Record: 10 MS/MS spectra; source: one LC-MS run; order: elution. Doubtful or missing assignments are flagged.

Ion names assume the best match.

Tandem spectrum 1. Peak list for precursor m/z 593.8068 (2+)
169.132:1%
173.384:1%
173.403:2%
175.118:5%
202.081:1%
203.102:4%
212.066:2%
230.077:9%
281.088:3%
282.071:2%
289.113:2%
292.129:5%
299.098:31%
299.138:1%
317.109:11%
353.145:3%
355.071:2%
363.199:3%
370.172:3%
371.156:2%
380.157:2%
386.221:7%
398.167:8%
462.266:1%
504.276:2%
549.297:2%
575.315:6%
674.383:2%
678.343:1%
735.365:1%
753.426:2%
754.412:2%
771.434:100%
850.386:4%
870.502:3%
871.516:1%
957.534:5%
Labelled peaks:
* 175.118 = y1
* 202.081 = a2
* 212.066 = b2-H2O
* 230.077 = b2
* 289.113 = a3
* 299.098 = b3-H2O
* 317.109 = b3
* 386.221 = y7²⁺
* 398.167 = b4-H2O
* 504.276 = y4
* 575.315 = y5
* 674.383 = y6
* 753.426 = y7-H2O
* 754.412 = y7-NH3
* 771.434 = y7
* 870.502 = y8
* 957.534 = y9
Ranking:
1. DNSVPVATIDR	near certain, 99%

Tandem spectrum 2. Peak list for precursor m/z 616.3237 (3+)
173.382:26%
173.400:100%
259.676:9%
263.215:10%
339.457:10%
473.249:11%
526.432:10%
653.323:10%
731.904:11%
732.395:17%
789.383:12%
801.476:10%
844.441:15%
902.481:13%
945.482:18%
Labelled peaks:
* 473.249 = y9²⁺
* 789.383 = b7
* 844.441 = y8
* 902.481 = b8
* 945.482 = y9
Ranking:
1. RPYTDGVITGFGTIHGR	toss-up, 60%
2. other	toss-up, 40%

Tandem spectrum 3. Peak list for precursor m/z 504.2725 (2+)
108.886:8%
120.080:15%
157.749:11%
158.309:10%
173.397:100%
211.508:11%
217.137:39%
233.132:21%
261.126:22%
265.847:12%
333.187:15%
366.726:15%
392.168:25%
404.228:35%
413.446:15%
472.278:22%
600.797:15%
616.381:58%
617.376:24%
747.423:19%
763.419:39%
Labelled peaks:
* 233.132 = a2
* 261.126 = b2
* 333.187 = y3
* 392.168 = b3
* 404.228 = y4
* 472.278 = parent-CH4SO²⁺
* 616.381 = y6
* 747.423 = y7
Ranking:
1. M[Oxidation]LMLVATGR	very likely, 85%
2. MLM[Oxidation]LVATGR	long shot, 10%

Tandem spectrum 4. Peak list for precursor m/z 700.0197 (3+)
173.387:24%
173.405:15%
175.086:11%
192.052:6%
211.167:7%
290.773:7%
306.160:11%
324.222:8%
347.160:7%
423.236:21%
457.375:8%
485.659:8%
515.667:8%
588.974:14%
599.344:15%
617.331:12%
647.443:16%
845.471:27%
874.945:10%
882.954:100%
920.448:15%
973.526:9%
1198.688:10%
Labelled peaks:
* 306.160 = a2
* 423.236 = y7²⁺
* 588.974 = y16³⁺
* 845.471 = y7
* 882.954 = y16²⁺
* 973.526 = y9
Ranking:
1. FWPGQHMQLGAPPEHPLR	toss-up, 60%
2. other	toss-up, 40%

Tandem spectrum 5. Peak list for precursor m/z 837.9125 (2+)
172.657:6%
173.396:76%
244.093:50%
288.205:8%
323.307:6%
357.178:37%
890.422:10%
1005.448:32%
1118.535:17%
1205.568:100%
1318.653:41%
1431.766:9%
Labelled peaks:
* 244.093 = b2
* 288.205 = y2
* 357.178 = b3
* 890.422 = y7
* 1005.448 = y8
* 1118.535 = y9
* 1205.568 = y10
* 1318.653 = y11
Ranking:
1. DQLISLDEQESEIR	near certain, 99%

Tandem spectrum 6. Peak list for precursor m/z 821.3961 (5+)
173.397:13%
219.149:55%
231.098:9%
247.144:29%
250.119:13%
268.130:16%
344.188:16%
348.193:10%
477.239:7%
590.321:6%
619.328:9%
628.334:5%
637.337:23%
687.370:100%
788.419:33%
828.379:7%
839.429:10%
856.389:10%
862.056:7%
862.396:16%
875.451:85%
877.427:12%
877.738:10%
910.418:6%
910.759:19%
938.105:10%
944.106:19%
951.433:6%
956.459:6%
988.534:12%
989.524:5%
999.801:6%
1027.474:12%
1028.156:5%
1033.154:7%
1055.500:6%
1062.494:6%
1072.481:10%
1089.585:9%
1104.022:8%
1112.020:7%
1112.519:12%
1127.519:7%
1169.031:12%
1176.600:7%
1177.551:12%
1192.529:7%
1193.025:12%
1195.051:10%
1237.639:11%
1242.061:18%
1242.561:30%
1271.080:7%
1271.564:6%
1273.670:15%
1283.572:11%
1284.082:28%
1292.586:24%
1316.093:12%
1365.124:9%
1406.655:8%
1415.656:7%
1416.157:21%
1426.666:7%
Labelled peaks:
* 219.149 = a2
* 231.098 = internal TE
* 247.144 = b2
* 344.188 = y6²⁺
* 348.193 = b3
* 477.239 = b4
* 590.321 = y5
* 628.334 = y12-H2O²⁺
* 637.337 = y12²⁺
* 687.370 = y6
* 788.419 = y7
* 875.451 = y8
* 910.418 = b25³⁺
* 910.759 = b25³⁺ iso1
* 944.106 = b26³⁺
* 988.534 = y9
* 1027.474 = b18²⁺
* 1089.585 = y10
* 1176.600 = y11
* 1195.051 = b21²⁺
* 1273.670 = y12
* 1365.124 = b25²⁺
* 1406.655 = b26-H2O²⁺
* 1415.656 = b26²⁺
* 1416.157 = b26²⁺ iso1
Ranking:
1. FVTEMNSYAQSLGLHHTHYGDPSGVTPSTLSTPSDQLK	very likely, 90%

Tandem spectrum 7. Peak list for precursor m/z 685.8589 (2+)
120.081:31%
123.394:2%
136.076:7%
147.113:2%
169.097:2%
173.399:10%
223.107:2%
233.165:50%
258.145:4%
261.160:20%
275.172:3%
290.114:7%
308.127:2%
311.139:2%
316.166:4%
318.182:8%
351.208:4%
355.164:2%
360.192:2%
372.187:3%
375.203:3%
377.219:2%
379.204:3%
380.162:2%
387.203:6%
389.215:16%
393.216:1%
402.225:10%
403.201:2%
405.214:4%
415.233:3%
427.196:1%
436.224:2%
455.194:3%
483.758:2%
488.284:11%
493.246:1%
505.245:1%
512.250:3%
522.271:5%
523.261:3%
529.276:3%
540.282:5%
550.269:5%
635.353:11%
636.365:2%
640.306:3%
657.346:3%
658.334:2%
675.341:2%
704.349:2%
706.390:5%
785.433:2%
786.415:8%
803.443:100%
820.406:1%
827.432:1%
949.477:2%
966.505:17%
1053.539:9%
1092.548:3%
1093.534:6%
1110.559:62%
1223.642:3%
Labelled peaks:
* 120.081 = F immonium
* 136.076 = Y immonium
* 147.113 = y1
* 169.097 = internal PA
* 233.165 = a2
* 258.145 = y2-NH3
* 261.160 = b2
* 275.172 = y2
* 290.114 = internal GSY-H2O
* 308.127 = internal GSY
* 316.166 = internal PAF
* 318.182 = b3
* 372.187 = y3-NH3
* 377.219 = a4
* 387.203 = b4-H2O
* 389.215 = y3
* 402.225 = y7²⁺
* 405.214 = b4
* 415.233 = internal PAFV
* 483.758 = y8²⁺
* 488.284 = y4
* 529.276 = internal PAFVN
* 550.269 = b5-H2O
* 635.353 = y5
* 706.390 = y6
* 786.415 = y7-NH3
* 803.443 = y7
* 949.477 = y8-NH3
* 966.505 = y8
* 1053.539 = y9
* 1092.548 = y10-H2O
* 1093.534 = y10-NH3
* 1110.559 = y10
* 1223.642 = y11
Ranking:
1. FLGSYPAFVNQK	near certain, 99%

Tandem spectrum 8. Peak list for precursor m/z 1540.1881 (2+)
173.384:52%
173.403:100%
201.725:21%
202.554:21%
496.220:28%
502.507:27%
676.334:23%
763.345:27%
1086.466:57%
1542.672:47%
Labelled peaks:
* 496.220 = b5
* 676.334 = y6
* 763.345 = y7
* 1086.466 = y9
* 1542.672 = y14
Ranking:
1. GAGFYIGGVSSGSYAYGTNAIC[Carbamidomethyl]YSESPTSR	toss-up, 60%
2. other	toss-up, 40%

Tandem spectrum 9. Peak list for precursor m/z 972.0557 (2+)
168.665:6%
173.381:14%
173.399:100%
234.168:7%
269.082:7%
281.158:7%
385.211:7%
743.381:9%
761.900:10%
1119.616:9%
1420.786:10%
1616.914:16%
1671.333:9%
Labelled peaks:
* 1119.616 = y11
* 1420.786 = y14
* 1616.914 = y16
Ranking:
1. VGGLPVSTIVTLTAGESLTK	toss-up, 60%
2. other	toss-up, 40%

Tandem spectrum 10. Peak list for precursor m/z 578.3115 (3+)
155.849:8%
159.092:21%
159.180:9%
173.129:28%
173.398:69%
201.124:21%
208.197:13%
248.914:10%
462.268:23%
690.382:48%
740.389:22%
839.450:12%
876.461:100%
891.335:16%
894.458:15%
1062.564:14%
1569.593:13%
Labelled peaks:
* 159.092 = W immonium
* 173.129 = a2
* 201.124 = b2
* 462.268 = y4
* 690.382 = y6
* 876.461 = y7
* 1062.564 = y9
Ranking:
1. SLATLGQSVWLDSISR	very likely, 90%

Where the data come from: Sample source (organism): Ferrimicrobium acidiphilum DSM 19497. Cells lysed in 1% SDS with sonication, reduced with TCEP, alkylated with iodoacetamide, chloroform-methanol precipitated, trypsin digested, SepPak cleaned, basic reverse phase fractionated into 12 fractions; nano C18 LC on Orbitrap Fusion, DDA HCD. Conditions of this sample: run type: fraction series; strain: DSM 19497; material: cells; fraction: basic reverse phase fraction 03. Digested with trypsin. The peptide ions were fragmented by HCD; the mass spectrometer was Orbitrap Fusion.